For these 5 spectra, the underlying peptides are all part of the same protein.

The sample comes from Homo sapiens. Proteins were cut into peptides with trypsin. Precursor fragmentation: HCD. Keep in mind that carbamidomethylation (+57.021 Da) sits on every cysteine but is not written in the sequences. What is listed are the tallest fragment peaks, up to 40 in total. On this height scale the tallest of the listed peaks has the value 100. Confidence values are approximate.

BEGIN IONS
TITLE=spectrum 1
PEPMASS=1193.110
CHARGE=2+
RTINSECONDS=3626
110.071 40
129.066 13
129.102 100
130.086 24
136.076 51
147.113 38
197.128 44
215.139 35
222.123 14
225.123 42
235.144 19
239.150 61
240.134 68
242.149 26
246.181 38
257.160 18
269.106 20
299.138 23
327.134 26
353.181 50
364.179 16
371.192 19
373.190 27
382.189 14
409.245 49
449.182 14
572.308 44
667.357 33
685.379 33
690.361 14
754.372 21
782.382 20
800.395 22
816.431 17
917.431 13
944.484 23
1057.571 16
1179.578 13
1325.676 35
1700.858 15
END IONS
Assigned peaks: {"147.113": "y1 +K", "246.181": "y2 +V", "409.245": "y3 +Y", "572.308": "y4 +Y", "816.431": "y6 +ML", "944.484": "y7 +Q", "1057.571": "y8 +I", "1325.676": "y10 +HM", "371.192": "b3 +ELQ", "800.395": "b6 +KWD", "129.102": "y1-H2O", "130.086": "y1-NH3", "225.123": "b2-H2O", "353.181": "b3-H2O", "667.357": "b5-H2O", "782.382": "b6-H2O", "215.139": "a2", "242.149": "int. LQ", "257.160": "int. QK", "269.106": "int. HM", "299.138": "int. YY-CO", "327.134": "int. YY", "373.190": "int. MIQ", "382.189": "int. IHM", "449.182": "int. WDF", "110.071": "imm H", "136.076": "imm Y"}
ID: ELQKWDFIHMIQMLYYVK, secure

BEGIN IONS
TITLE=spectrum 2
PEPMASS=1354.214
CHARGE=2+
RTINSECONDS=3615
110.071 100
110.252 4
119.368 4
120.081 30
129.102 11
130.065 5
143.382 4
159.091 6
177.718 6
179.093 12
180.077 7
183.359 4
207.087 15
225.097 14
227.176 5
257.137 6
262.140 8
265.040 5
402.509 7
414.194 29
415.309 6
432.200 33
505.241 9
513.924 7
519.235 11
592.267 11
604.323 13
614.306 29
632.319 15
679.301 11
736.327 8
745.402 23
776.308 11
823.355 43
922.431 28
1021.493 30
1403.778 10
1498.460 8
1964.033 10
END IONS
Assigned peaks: {"262.140": "y2 +DK", "505.241": "y4 +GW", "592.267": "y5 +S", "679.301": "y6 +S", "736.327": "y7 +G", "823.355": "y8 +S", "922.431": "y9 +V", "1021.493": "y10 +V", "432.200": "b3 +FFH", "519.235": "b4 +S", "632.319": "b5 +L", "745.402": "b6 +L", "129.102": "y1-H2O", "414.194": "b3-H2O", "614.306": "b5-H2O", "604.323": "a5", "207.087": "int. HS-H2O", "225.097": "int. HS", "227.176": "int. LL", "110.071": "imm H", "120.081": "imm F", "159.091": "imm W"}
ID: FFHSLLGTNAKMLIIVVSGSSGWDK, secure

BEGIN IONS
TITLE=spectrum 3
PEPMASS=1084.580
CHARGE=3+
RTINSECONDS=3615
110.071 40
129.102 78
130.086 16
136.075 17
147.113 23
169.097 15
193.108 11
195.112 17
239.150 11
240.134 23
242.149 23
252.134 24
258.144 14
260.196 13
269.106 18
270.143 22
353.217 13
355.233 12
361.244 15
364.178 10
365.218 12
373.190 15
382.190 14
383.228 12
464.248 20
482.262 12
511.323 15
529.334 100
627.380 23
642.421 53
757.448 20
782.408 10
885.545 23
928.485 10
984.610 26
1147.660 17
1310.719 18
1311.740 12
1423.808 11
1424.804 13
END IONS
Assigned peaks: {"147.113": "y1 +K", "260.196": "y2 +L", "361.244": "y3 +T", "529.334": "y5 +PA", "642.421": "y6 +I", "757.448": "y7 +D", "885.545": "y8 +K", "984.610": "y9 +V", "1147.660": "y10 +Y", "1310.719": "y11 +Y", "1423.808": "y12 +L", "258.144": "b2 +KE", "627.380": "b5 +LQK", "928.485": "b7 +WD", "129.102": "y1-H2O", "130.086": "y1-NH3", "511.323": "y5-H2O", "240.134": "b2-H2O", "353.217": "b3-H2O", "482.262": "b4-NH3", "169.097": "int. PA", "242.149": "int. LQ", "252.134": "int. PAT-H2O", "269.106": "int. HM", "270.143": "int. PAT", "373.190": "int. MIQ", "382.190": "int. IHM", "383.228": "int. IPAT", "110.071": "imm H", "136.075": "imm Y", "1424.804": "y12 iso1"}
ID: KELQKWDFIHMIQMLYYVKDIPATLK, secure

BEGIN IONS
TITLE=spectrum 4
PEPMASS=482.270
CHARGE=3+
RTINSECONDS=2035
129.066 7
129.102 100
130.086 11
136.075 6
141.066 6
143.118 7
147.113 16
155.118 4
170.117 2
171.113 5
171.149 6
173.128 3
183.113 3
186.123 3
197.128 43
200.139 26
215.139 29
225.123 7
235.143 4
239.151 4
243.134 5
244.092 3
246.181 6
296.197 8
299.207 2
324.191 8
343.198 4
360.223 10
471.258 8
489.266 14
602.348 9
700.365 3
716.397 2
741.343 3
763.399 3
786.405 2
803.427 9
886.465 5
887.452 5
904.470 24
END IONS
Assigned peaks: {"147.113": "y1 +K", "246.181": "y2 +V", "360.223": "y3 +N", "489.266": "y4 +E", "602.348": "y5 +L", "716.397": "y6 +N", "803.427": "y7 +S", "904.470": "y8 +T", "243.134": "b2 +EL", "129.102": "y1-H2O", "130.086": "y1-NH3", "343.198": "y3-NH3", "471.258": "y4-H2O", "786.405": "y7-NH3", "886.465": "y8-H2O", "887.452": "y8-NH3", "225.123": "b2-H2O", "324.191": "b3-H2O", "215.139": "a2", "143.118": "int. VA-CO", "171.113": "int. VA", "200.139": "int. AK", "244.092": "int. EN", "299.207": "int. VAK"}
ID: ELVAKTSNLENVK, secure

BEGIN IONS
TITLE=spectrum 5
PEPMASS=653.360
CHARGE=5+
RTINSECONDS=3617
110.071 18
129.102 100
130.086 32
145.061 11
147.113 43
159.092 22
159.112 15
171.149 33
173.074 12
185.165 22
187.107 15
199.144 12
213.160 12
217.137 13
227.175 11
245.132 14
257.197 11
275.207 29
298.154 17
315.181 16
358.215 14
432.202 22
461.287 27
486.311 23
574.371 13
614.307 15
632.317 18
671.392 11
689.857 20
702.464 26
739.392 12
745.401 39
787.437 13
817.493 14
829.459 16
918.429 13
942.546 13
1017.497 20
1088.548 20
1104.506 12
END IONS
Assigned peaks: {"147.113": "y1 +K", "275.207": "y2 +K", "461.287": "y3 +W", "574.371": "y4 +L", "702.464": "y5 +K", "817.493": "y6 +D", "689.857": "y12 2+", "739.392": "y13 2+ +V", "432.202": "b3 +FFH", "632.317": "b5 +SL", "745.401": "b6 +L", "1088.548": "b10", "787.437": "b14 2+", "129.102": "y1-H2O", "130.086": "y1-NH3", "257.197": "y2-H2O", "614.307": "b5-H2O", "145.061": "int. SG", "159.112": "int. VS-CO", "171.149": "int. VV-CO", "185.165": "int. IV-CO", "187.107": "int. VS", "199.144": "int. VV", "213.160": "int. IV", "217.137": "int. ML-CO", "227.175": "int. LL", "245.132": "int. ML", "315.181": "int. WK", "358.215": "int. MLI", "486.311": "int. KMLI", "110.071": "imm H", "159.092": "imm W"}
ID: FFHSLLGTNAKMLIIVVSGSSGWDKLWKK, secure

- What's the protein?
  Histamine N-methyltransferase (HNMT, P50135).

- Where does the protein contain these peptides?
  ELVAKTSNLENVK (100-112), KELQKWDFIHMIQMLYYVKDIPATLK (131-156), ELQKWDFIHMIQMLYYVK (132-149), FFHSLLGTNAKMLIIVVSGSSGWDK (157-181), FFHSLLGTNAKMLIIVVSGSSGWDKLWKK (157-185).

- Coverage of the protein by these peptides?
  68 of its 292 residues (23%).